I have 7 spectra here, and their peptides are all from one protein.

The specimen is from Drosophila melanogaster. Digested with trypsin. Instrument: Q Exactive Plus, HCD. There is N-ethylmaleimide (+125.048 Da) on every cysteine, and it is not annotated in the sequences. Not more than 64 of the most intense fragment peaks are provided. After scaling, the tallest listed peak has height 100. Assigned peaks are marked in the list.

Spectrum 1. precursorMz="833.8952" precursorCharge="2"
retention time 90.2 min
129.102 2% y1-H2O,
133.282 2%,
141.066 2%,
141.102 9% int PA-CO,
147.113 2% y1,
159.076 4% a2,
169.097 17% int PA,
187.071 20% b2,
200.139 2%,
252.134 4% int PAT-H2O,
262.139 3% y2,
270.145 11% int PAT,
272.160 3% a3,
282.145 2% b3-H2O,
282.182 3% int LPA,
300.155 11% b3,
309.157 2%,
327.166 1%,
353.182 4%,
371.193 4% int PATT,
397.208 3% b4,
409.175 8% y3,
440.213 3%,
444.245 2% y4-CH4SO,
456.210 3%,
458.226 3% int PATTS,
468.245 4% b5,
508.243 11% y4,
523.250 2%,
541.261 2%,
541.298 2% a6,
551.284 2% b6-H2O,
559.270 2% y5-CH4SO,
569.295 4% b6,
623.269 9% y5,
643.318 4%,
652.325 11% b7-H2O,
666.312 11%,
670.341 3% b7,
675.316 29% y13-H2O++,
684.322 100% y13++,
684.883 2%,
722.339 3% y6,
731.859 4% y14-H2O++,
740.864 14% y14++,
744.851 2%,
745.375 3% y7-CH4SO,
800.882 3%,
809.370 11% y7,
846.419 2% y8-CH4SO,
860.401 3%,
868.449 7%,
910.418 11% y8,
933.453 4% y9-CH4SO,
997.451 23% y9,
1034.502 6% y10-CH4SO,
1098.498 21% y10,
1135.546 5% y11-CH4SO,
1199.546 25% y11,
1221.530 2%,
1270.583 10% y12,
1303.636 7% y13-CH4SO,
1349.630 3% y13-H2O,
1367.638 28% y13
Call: GELPATTSTSVDVM[+15.9949]DK
Confidence in the match: high, 99%

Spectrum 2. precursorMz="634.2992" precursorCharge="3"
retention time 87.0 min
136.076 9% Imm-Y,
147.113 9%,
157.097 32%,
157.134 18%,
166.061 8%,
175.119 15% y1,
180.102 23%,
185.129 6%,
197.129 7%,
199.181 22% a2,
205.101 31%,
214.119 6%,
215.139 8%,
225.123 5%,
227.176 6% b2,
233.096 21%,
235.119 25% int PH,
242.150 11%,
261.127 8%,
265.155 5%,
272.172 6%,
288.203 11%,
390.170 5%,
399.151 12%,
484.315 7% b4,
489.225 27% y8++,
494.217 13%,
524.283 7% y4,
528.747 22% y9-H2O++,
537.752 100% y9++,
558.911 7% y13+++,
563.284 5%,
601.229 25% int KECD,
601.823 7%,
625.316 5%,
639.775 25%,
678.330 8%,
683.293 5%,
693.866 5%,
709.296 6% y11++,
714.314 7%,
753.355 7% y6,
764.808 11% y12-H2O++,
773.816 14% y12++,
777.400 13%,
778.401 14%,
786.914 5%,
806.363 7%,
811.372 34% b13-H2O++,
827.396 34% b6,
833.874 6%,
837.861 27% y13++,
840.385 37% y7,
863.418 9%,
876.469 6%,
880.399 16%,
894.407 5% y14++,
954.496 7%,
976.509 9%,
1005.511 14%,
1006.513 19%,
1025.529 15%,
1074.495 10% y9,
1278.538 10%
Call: LLKECDPHSNDYVSR
Confidence in the match: high, 99%
Another precursor seems to contribute: IM[+15.9949]EVVNNFQR/2 at m/z 633.32, with b2 261.127, b3 390.170, y5 678.330, y6 777.400, y7 876.469, y8 1005.511

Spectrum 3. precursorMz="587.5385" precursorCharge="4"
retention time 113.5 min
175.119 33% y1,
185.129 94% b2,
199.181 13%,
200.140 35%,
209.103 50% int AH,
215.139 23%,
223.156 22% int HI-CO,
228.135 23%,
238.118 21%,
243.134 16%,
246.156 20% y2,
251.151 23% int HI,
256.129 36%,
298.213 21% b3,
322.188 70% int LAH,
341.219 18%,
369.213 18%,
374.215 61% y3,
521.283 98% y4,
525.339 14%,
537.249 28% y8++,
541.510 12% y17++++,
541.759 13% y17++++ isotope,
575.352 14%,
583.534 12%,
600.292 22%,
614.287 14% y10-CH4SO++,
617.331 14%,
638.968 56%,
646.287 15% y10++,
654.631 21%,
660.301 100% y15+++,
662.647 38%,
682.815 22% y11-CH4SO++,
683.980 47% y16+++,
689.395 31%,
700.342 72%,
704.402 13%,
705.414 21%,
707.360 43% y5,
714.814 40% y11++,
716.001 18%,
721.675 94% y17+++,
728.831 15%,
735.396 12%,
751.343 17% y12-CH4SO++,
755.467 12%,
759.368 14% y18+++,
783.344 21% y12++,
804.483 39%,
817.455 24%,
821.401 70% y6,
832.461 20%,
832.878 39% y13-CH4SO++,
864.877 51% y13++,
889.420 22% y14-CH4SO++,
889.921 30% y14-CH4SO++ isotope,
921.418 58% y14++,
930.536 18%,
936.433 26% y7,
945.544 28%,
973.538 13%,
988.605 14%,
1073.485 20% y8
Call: AILAHIYHHAM[+15.9949]HDNWFQAR
Confidence in the match: high, 99%

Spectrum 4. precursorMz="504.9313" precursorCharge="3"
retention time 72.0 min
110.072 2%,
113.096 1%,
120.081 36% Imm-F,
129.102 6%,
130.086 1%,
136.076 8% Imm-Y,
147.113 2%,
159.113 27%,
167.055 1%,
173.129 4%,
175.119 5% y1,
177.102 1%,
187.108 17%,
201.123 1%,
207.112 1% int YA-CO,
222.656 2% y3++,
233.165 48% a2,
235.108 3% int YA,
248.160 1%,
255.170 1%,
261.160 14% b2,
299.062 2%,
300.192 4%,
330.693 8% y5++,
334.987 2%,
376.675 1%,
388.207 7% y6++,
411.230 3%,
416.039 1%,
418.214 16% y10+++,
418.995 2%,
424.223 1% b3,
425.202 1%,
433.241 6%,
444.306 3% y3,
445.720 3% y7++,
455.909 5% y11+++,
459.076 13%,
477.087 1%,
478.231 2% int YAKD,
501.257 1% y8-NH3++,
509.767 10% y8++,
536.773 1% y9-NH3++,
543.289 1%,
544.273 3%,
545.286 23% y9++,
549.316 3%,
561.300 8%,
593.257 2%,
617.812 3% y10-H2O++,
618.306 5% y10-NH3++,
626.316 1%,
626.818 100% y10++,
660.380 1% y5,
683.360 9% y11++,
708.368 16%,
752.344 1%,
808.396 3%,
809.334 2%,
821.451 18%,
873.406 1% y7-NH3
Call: FIYAKDDTDRIR
Confidence in the match: high, 99%
Another precursor seems to contribute: SVLFQGQTK/2 at m/z 504.28, with y1 147.113, b2 187.108, y2 248.160, b3 300.192, y4 433.241, y5 561.300, y6 708.368, y7 821.451

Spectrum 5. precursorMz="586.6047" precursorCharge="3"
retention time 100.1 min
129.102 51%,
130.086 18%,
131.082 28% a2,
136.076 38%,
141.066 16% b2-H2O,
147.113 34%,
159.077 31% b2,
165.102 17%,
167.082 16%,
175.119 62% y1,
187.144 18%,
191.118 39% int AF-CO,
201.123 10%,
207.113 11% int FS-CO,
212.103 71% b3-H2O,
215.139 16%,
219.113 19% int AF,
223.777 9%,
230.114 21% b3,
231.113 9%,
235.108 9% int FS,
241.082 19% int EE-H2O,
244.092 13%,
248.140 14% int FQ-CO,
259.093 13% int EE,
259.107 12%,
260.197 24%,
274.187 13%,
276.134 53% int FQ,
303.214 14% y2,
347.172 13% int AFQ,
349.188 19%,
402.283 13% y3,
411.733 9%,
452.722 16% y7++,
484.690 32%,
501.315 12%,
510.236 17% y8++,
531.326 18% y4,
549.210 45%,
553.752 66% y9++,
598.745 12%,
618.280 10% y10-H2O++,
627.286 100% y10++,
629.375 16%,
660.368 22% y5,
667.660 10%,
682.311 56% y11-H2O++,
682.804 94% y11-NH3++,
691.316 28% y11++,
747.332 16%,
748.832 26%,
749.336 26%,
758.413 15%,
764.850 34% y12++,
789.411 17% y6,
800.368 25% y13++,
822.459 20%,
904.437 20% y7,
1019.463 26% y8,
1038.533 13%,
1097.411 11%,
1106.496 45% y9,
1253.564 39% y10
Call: ASAFQFSDDEEEVKR
Confidence in the match: high, 99%
Another precursor seems to contribute: HRDEEADDEVEEEEQNIVR/4 at m/z 586.01, with y2 274.187, y4 501.315, y5 629.375, y6 758.413, b9 1097.411

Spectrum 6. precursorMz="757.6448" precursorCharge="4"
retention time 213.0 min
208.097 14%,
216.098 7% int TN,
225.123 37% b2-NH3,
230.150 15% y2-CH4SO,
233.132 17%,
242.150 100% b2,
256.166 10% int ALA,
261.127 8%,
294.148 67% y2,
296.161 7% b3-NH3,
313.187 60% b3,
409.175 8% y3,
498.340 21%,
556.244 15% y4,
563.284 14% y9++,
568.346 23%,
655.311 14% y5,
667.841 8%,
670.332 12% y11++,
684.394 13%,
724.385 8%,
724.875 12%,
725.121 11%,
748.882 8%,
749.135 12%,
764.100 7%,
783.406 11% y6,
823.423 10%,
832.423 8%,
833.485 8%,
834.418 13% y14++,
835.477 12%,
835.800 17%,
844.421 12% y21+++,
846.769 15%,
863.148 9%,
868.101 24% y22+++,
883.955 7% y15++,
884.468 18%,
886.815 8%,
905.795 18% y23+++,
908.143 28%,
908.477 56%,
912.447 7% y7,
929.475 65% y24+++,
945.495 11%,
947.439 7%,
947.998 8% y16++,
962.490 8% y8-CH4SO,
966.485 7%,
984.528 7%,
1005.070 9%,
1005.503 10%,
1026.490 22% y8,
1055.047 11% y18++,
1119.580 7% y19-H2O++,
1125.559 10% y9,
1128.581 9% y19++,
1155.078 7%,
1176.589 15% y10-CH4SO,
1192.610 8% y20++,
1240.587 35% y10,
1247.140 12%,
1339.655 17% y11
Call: LQALAM[+15.9949]QFVDKVTNLVDVNEKVFDM[+15.9949]K
Confidence in the match: high, 99%

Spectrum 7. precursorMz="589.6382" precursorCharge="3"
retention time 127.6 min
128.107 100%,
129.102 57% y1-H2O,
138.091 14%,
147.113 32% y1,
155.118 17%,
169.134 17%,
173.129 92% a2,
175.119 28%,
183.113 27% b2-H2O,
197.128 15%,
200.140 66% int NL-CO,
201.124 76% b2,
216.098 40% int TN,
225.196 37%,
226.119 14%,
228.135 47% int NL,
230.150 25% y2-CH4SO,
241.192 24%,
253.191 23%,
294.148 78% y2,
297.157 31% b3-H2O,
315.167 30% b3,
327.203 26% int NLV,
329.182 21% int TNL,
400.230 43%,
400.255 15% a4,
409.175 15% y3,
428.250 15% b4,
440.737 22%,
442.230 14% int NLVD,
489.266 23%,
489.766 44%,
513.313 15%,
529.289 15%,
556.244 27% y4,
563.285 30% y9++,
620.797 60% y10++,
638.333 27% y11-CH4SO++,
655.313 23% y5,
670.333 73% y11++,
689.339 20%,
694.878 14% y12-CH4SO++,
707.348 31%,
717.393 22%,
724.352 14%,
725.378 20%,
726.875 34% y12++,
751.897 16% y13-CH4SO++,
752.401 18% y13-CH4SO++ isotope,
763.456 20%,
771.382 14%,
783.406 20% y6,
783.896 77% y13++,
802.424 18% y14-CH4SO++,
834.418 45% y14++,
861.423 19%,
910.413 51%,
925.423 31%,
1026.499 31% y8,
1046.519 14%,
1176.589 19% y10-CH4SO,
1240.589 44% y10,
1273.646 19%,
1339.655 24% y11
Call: VTNLVDVNEKVFDM[+15.9949]K
Confidence in the match: high, 99%

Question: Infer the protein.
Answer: Eukaryotic translation initiation factor 3 subunit C (eIF3c, A1ZAX1).

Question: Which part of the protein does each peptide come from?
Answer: ASAFQFSDDEEEVKR (28-42), LLKECDPHSNDYVSR (435-449), GELPATTSTSVDVMDK (501-516), FIYAKDDTDRIR (520-531), AILAHIYHHAMHDNWFQAR (534-552), LQALAMQFVDKVTNLVDVNEKVFDMK (818-843), VTNLVDVNEKVFDMK (829-843).

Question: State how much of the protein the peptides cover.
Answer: Together they cover 103 out of 910 residues (11%).